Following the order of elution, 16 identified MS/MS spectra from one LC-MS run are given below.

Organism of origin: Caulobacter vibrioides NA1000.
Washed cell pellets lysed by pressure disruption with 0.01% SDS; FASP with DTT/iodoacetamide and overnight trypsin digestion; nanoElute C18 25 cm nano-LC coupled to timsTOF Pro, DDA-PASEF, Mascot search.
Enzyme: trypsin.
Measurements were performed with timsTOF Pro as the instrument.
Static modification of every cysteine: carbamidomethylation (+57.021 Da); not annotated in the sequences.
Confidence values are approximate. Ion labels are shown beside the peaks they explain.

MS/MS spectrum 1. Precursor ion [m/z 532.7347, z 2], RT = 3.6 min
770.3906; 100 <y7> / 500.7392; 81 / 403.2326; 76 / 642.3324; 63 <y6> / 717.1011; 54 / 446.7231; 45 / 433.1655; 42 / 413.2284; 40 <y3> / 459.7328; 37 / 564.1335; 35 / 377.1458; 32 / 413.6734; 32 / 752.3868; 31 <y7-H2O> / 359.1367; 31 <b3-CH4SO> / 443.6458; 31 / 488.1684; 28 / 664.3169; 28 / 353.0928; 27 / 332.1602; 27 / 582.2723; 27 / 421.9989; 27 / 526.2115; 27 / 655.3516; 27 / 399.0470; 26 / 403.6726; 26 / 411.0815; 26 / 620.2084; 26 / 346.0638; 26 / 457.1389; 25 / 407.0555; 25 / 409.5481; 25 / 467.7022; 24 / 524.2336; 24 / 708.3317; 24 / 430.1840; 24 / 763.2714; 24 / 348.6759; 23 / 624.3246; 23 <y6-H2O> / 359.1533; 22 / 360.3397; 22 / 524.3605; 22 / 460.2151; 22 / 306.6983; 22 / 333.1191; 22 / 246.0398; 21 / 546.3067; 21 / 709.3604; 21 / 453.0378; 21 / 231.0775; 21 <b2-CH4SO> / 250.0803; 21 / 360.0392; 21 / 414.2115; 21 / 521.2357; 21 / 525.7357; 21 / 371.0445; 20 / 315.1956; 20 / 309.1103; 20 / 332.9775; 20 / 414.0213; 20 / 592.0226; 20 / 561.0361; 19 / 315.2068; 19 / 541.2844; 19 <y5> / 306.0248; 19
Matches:
#1 M[Oxidation]M[Oxidation]QTGATHR (confidence 0.90)
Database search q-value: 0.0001
Source protein: Elongation factor 4 (lepA, B8H2Z7)
Measured neutral mass: 1063.455 Da

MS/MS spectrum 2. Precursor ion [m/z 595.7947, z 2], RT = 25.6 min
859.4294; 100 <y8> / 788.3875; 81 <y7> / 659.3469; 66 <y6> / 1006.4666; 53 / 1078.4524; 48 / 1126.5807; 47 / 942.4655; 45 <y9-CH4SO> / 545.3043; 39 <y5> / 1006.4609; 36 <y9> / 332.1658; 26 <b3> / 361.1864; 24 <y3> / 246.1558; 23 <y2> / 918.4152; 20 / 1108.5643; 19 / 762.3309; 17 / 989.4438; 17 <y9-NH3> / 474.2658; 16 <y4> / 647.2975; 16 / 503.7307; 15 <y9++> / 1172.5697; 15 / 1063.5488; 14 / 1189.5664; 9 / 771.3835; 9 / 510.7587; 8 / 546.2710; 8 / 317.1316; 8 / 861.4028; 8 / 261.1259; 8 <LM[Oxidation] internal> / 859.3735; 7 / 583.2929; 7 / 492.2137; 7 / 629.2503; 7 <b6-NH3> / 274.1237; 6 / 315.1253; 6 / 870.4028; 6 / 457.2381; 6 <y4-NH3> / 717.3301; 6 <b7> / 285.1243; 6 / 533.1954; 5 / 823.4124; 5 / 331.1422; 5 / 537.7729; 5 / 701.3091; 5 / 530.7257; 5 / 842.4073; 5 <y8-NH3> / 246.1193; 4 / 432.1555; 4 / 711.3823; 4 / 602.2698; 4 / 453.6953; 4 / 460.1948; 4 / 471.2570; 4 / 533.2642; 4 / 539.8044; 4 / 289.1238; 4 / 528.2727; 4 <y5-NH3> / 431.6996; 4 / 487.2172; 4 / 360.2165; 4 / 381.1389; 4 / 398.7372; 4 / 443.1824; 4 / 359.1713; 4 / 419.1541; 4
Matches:
#1 ALM[Oxidation]AENALDAR (confidence 0.99)
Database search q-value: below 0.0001
Source protein: Outer membrane protein (CCNA_01956, A0A0H3C8M2)
Measured neutral mass: 1189.575 Da
Further peaks fit a co-eluting peptide: ICGVDDEDLR, charge 2, m/z 596.27; its peaks: b2 274.1237, b3 331.1422, y5 647.2975, y6 762.3309, y8 918.4152, y9 1078.4524

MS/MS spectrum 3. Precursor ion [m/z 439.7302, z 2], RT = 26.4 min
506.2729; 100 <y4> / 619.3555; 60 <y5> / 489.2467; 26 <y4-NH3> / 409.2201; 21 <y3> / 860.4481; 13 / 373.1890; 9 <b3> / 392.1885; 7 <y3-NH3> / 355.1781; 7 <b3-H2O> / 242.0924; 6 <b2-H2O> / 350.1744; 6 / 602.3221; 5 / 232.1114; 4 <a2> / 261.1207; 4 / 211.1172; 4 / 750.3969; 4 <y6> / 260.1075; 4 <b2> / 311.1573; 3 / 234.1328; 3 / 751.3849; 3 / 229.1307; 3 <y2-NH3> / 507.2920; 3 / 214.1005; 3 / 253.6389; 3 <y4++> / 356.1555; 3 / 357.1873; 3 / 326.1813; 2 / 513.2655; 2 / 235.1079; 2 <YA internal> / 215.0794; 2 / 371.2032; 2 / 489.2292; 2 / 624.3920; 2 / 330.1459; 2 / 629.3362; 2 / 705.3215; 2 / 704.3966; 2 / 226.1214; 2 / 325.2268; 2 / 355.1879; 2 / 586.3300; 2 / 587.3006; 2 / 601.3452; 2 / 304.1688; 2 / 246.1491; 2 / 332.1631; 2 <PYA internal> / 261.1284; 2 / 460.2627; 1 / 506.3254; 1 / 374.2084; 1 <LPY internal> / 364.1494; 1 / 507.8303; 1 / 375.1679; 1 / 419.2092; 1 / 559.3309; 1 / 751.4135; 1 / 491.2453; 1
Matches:
#1 QMLPYAR (confidence 0.99)
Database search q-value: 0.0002
Source protein: Methionine synthase (CCNA_02221, A0A0H3CA50)
Measured neutral mass: 877.446 Da

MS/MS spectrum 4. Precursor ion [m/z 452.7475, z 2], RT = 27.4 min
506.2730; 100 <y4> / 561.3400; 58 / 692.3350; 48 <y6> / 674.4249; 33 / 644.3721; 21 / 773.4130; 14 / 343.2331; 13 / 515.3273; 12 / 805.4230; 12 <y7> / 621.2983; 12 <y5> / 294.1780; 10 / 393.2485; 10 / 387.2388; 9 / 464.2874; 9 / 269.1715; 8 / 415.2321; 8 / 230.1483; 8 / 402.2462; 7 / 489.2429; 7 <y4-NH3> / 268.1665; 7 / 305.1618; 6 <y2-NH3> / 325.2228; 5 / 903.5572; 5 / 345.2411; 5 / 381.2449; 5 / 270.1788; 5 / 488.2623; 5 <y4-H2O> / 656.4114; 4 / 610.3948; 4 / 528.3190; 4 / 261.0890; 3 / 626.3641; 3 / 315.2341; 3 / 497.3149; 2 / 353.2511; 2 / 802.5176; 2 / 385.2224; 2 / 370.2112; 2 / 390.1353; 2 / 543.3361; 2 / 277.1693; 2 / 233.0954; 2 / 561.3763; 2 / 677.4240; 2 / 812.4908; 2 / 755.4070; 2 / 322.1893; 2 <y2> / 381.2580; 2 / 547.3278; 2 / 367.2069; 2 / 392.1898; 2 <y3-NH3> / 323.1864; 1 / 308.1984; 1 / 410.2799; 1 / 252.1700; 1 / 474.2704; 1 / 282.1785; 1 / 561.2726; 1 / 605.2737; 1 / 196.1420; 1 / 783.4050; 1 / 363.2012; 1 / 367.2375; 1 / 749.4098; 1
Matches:
#1 VLADPSFR (confidence 0.99)
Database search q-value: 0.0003
Source protein: tRNA (guanine-N(7)-)-methyltransferase (trmB, B8GX04)
Measured neutral mass: 903.480 Da
Further peaks fit a co-eluting peptide: TKIPAVFK, charge 2, m/z 452.29; its peaks: b2 230.1483, b3 343.2331, y3 393.2485, y4 464.2874, y5 561.3400, b6 610.3948, y6 674.4249, y7 802.5176

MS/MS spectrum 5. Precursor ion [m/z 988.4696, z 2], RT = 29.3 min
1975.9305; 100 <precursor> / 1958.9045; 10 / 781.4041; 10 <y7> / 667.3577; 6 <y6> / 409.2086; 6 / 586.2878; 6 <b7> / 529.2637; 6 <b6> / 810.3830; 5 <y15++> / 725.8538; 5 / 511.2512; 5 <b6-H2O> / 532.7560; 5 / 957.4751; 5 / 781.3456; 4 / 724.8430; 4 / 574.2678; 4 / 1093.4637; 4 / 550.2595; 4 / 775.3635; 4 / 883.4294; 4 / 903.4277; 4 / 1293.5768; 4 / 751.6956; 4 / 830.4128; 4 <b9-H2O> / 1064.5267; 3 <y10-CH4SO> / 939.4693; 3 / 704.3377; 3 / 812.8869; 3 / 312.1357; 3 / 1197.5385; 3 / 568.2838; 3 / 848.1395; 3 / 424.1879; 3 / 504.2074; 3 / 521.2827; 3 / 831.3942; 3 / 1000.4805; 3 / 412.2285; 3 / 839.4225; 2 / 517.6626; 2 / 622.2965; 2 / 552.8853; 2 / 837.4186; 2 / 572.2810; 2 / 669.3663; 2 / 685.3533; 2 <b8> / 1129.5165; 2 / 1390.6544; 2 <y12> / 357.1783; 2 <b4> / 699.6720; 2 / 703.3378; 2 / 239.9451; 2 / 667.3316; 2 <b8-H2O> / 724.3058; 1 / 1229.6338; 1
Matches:
#1 AGLDATGVYEAM[Oxidation]NQAVHGR (confidence 0.90)
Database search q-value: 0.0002
Source protein: Imidazole glycerol phosphate synthase subunit HisH (hisH, Q9A231)
Measured neutral mass: 1974.925 Da

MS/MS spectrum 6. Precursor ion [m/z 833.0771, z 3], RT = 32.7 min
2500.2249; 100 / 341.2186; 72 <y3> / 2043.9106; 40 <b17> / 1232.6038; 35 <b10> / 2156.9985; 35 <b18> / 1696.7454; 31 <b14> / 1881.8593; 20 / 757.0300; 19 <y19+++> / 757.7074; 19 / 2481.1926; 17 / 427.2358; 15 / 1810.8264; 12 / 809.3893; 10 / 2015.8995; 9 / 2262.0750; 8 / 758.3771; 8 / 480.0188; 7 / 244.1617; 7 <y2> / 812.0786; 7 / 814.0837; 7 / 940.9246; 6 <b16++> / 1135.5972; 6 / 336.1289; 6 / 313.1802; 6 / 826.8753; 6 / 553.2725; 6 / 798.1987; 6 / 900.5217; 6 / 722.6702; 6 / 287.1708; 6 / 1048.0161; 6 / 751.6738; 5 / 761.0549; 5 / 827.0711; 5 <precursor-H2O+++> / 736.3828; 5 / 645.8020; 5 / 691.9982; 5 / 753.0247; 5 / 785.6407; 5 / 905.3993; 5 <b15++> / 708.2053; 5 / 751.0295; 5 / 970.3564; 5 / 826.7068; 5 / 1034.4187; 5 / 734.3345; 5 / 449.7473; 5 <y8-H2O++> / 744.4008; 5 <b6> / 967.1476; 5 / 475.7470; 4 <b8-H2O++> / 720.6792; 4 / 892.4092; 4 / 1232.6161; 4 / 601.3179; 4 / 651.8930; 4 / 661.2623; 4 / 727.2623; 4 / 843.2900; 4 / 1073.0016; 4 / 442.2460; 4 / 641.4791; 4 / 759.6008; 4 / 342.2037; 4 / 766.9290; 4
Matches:
#1 IDYRPVHSYTM[Oxidation]SDDIAYIPPK (confidence 0.90)
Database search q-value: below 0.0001
Source protein: Succinate dehydrogenase flavoprotein subunit (CCNA_03642, A0A0H3CCQ9)
Measured neutral mass: 2496.209 Da

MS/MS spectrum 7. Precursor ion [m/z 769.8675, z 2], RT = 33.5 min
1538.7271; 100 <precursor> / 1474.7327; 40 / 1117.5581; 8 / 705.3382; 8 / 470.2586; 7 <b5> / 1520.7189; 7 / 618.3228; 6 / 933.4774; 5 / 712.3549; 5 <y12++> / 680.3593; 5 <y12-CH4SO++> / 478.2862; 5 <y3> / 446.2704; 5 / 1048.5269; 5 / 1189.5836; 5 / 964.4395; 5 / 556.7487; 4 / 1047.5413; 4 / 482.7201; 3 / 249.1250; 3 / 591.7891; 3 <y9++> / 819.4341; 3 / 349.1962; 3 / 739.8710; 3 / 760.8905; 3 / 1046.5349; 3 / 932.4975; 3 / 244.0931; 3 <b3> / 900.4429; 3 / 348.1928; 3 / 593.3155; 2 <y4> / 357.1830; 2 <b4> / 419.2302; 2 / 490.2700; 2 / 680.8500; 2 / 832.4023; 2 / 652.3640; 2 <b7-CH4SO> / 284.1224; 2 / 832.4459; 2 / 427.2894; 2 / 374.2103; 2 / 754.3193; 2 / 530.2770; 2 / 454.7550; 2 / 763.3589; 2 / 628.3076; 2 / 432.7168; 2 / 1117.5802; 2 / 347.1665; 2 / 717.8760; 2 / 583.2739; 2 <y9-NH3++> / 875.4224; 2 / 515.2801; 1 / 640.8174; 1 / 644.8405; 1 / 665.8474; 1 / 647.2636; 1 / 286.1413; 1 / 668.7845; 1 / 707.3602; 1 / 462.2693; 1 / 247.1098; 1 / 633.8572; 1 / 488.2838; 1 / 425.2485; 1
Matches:
#1 DGALIM[Oxidation]VDDDRFR (confidence 0.90)
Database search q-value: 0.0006
Source protein: Sulfate adenylyltransferase subunit 2 (cysD, Q9A881)
Measured neutral mass: 1537.720 Da
Further peaks fit a co-eluting peptide: TFVAANNLSGDIGTR, charge 2, m/z 768.40; its peaks: b2 249.1250, b3 348.1928, b4 419.2302, y4 446.2704, b5 490.2700, y6 618.3228, y11 1117.5581

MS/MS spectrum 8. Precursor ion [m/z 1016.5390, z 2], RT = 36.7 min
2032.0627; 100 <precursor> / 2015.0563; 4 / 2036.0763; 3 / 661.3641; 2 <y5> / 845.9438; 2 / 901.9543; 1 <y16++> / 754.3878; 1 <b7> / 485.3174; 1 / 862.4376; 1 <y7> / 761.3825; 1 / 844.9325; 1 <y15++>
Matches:
#1 KTNPNAQFAVVSNPEFLR (confidence 0.90)
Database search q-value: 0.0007
Source protein: UDP-glucose 6-dehydrogenase (CCNA_02464, A0A0H3C951)
Measured neutral mass: 2031.063 Da

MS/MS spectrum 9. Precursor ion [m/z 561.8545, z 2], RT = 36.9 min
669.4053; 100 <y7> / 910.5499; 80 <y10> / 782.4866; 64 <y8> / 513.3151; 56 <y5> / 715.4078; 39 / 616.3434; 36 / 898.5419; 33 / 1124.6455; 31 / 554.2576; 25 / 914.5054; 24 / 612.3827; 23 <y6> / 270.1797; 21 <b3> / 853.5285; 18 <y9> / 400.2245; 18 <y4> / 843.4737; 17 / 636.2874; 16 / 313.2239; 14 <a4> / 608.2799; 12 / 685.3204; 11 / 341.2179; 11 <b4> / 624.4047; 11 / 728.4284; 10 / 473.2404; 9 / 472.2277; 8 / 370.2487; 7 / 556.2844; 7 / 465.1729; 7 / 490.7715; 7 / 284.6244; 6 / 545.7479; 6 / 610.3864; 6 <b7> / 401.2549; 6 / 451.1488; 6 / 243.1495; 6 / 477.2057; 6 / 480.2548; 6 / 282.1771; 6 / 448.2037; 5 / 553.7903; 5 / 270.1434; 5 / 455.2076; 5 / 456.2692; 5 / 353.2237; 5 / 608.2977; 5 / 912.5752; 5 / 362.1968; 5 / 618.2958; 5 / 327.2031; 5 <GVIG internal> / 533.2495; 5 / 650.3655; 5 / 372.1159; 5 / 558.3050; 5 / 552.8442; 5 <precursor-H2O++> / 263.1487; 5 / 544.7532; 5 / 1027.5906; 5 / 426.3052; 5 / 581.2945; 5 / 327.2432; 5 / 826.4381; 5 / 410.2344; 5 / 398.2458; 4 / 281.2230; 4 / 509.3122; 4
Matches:
#1 VLGAIGVIGPAR (confidence 0.99)
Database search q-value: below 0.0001
Source protein: Heat-inducible transcription repressor HrcA (hrcA, B8GXP3)
Measured neutral mass: 1121.694 Da

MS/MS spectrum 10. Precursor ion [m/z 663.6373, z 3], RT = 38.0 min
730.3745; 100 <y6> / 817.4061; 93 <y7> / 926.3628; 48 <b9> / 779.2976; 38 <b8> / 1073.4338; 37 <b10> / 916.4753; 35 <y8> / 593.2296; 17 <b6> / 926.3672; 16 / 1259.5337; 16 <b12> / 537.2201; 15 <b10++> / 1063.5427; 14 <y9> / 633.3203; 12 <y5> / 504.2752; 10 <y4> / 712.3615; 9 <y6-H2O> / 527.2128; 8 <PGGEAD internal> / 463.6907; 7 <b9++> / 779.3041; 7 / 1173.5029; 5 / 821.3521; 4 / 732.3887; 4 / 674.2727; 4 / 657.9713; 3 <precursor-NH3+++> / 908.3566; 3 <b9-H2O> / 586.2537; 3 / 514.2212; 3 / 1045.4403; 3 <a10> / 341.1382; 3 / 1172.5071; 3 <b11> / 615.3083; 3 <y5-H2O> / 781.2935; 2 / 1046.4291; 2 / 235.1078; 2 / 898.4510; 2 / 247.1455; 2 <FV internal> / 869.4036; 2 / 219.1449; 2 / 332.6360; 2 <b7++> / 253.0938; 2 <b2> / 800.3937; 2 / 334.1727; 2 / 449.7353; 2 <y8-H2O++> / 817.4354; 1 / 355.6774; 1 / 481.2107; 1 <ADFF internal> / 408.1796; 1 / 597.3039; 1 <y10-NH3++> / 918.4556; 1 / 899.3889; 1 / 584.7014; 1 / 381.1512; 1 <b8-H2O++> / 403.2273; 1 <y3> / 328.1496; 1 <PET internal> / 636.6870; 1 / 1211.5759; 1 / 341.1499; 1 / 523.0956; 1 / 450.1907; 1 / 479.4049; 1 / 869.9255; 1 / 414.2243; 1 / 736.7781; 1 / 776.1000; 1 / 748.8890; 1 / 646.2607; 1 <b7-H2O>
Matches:
#1 HDPGGEADFFVSPETLDR (confidence 0.99)
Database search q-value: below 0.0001
Source protein: Riboflavin synthase (CCNA_00930, A0A0H3C6P4)
Measured neutral mass: 1987.890 Da

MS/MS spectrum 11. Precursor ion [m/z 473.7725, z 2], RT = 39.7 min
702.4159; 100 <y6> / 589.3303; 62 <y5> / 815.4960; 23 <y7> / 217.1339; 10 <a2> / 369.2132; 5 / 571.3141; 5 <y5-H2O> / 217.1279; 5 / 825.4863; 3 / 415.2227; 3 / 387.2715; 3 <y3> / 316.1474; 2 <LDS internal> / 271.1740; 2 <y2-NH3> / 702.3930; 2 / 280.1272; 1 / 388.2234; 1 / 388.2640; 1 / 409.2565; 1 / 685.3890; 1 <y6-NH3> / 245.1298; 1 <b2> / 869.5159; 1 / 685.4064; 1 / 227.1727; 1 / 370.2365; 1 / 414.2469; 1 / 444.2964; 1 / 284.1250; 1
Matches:
#1 MLLDSVLR (confidence 0.99)
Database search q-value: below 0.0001
Source protein: UDP-N-acetylglucosamine 4,6-dehydratase/UDP-D-quinovosamine 4-dehydrogenase (CCNA_03316, A0A0H3CEK5)
Measured neutral mass: 945.530 Da

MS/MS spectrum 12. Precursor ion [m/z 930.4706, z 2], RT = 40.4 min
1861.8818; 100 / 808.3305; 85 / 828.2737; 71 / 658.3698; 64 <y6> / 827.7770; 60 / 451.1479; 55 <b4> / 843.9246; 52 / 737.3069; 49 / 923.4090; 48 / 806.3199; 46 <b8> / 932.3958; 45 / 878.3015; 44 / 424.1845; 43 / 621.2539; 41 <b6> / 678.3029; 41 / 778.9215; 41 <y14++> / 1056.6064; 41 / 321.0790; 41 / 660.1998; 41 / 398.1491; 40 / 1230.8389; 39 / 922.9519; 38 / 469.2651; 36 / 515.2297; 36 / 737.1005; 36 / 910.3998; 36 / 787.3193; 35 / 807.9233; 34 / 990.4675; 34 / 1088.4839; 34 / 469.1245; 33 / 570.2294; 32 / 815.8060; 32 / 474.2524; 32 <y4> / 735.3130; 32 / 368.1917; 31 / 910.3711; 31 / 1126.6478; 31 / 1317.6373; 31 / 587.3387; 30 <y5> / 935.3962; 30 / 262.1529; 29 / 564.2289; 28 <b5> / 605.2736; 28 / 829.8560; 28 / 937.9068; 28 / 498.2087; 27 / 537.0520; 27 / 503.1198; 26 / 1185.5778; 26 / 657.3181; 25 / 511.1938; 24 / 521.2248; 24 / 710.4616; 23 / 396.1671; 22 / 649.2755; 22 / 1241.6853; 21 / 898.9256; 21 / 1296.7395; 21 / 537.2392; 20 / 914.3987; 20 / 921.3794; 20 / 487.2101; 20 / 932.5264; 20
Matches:
#1 SSEM[Oxidation]IGNAPWIALPETK (confidence 0.90)
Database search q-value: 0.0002
Source protein: Poly(A) polymerase/tRNA-nucleotidyltransferase (CCNA_00413, A0A0H3C6S6)
Measured neutral mass: 1858.927 Da

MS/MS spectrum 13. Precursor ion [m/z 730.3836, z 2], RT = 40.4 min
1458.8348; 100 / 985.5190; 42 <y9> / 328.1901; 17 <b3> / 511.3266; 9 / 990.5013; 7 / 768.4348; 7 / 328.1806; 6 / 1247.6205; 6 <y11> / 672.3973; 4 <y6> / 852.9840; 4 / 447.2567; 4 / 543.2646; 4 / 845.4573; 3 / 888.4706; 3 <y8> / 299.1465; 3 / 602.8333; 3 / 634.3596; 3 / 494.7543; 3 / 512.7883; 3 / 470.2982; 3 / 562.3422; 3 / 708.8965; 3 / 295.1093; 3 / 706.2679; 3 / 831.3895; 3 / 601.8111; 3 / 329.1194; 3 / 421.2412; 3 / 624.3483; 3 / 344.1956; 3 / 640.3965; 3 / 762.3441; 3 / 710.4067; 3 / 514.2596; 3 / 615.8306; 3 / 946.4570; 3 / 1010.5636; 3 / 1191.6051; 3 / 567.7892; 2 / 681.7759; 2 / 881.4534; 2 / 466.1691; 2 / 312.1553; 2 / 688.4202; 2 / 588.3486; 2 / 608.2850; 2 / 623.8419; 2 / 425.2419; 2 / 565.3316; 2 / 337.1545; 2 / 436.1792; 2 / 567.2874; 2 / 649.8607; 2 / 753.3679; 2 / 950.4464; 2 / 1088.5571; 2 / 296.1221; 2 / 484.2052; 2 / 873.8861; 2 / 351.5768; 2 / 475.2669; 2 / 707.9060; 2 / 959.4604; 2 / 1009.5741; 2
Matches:
#1 IVDFPDTPVAVMR (confidence 0.90)
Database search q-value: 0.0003
Source protein: AraC-family transcriptional regulator (CCNA_02611, A0A0H3CCK2)
Measured neutral mass: 1458.753 Da

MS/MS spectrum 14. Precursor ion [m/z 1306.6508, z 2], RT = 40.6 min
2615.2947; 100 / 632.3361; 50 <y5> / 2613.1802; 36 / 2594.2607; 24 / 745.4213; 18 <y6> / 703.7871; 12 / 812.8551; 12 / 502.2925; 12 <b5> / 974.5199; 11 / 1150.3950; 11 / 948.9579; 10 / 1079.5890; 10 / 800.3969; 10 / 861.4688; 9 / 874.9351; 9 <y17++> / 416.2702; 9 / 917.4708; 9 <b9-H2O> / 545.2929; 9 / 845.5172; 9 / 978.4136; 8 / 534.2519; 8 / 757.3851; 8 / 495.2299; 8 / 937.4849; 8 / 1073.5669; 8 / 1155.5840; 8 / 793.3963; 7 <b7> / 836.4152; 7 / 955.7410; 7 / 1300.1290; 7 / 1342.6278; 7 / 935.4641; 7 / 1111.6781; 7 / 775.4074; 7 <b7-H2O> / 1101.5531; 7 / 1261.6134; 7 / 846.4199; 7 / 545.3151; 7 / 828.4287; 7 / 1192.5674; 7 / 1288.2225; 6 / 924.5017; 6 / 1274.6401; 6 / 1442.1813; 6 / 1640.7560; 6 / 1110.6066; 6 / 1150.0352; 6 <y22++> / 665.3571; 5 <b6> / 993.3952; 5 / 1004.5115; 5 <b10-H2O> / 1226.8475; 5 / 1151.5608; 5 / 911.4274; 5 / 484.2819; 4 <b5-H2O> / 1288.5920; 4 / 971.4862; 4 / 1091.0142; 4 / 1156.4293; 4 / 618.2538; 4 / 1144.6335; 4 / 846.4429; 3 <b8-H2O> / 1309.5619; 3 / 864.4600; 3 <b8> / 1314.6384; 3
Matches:
#1 LTVSTYQAASGGGM[Oxidation]EGIEVLSEQLR (confidence 0.90)
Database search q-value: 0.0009
Source protein: Aspartate-semialdehyde dehydrogenase (asd, A0A0H3CDS9)
Measured neutral mass: 2611.287 Da

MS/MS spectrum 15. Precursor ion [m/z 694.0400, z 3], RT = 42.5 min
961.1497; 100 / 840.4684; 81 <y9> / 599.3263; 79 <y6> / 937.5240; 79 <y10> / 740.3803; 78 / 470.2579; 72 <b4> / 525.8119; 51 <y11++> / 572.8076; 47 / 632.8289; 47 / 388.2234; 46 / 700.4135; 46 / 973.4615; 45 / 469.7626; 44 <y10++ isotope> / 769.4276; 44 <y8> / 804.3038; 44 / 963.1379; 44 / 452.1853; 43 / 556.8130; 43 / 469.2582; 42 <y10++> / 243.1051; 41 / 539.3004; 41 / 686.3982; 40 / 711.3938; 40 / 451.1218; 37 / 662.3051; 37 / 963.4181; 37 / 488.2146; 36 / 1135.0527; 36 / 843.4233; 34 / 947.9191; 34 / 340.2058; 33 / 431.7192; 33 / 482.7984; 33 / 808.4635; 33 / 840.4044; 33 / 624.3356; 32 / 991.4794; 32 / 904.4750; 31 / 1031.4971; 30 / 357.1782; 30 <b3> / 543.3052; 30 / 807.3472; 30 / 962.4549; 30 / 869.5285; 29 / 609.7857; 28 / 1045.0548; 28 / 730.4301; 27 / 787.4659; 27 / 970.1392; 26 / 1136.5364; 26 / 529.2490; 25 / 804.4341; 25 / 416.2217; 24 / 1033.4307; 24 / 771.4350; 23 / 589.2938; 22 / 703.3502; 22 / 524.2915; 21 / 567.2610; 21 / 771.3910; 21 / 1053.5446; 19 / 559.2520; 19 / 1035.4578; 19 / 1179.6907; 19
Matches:
#1 VEQIIMGCVLPAGLGQAPAR (confidence 0.90)
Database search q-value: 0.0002
Source protein: Acetyl-CoA acetyltransferase (CCNA_00938, A0A0H3C4Z7)
Measured neutral mass: 2079.098 Da

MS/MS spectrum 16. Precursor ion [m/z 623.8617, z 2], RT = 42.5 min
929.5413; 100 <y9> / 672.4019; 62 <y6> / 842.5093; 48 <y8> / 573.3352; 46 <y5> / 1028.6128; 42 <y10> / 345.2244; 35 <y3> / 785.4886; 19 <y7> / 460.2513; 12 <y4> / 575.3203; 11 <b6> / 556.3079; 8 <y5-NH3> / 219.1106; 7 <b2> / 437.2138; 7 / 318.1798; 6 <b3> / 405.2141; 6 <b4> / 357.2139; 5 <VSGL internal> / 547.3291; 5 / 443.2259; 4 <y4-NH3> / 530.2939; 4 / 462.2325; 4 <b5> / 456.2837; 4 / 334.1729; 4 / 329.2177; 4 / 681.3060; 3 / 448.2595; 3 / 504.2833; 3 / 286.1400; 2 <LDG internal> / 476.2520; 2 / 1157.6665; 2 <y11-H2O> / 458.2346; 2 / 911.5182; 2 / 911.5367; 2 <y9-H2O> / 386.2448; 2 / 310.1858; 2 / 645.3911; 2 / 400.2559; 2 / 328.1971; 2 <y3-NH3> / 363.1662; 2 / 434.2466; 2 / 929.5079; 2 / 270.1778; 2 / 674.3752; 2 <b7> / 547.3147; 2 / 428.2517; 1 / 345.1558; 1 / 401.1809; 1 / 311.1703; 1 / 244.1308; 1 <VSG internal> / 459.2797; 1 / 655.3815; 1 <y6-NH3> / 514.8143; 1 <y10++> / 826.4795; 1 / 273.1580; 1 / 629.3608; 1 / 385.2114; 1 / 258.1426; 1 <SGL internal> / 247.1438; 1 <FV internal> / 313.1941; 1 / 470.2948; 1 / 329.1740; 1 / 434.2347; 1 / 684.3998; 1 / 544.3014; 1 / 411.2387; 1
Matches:
#1 AFVSGLVLDGLR (confidence 0.99)
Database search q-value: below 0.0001
Source protein: tRNA/rRNA methyltransferase (CCNA_01691, A0A0H3C8K3)
Measured neutral mass: 1245.709 Da